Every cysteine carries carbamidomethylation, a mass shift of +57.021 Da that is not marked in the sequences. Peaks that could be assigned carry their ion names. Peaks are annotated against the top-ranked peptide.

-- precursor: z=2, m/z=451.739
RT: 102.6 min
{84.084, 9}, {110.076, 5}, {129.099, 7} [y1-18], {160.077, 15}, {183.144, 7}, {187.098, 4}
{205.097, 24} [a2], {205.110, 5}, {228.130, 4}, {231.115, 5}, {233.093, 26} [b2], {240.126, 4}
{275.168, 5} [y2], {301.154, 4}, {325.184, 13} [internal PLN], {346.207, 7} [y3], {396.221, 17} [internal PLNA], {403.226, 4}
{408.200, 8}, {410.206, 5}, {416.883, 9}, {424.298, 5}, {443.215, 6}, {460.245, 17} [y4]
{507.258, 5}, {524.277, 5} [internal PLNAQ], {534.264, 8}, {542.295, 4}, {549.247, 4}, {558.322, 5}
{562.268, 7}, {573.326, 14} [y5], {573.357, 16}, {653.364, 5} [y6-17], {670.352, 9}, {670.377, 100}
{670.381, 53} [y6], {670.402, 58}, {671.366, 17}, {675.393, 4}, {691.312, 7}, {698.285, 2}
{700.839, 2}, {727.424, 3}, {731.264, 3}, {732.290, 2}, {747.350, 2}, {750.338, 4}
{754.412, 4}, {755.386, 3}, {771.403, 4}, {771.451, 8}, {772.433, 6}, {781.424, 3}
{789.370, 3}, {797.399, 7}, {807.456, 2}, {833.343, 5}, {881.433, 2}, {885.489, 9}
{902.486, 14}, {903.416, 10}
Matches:
1. MTPLNAQK | 0.99
Formula: C38H67N11O12S | Share of listed intensity explained: 30% | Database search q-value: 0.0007 | From protein: tRNA pseudouridine synthase D (truD, P55985) | Position in protein: 141-148 | Precursor neutral mass: 901.463 Da | Order taken from the database: M1-T2, Q7-K8

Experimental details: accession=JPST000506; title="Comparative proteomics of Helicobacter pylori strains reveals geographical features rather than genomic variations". Conditions of this sample: organism: Helicobacter pylori. The protein sample was treated with trypsin for digestion.